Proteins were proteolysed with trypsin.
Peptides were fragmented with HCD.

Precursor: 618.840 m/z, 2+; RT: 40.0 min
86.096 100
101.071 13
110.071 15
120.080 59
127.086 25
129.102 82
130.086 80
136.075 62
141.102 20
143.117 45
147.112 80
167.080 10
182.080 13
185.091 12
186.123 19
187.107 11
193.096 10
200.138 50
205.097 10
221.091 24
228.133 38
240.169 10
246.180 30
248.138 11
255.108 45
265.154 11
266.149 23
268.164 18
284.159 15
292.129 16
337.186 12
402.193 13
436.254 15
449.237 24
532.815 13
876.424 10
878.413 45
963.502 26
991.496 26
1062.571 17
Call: no confident match
Measured neutral mass: 1235.665 Da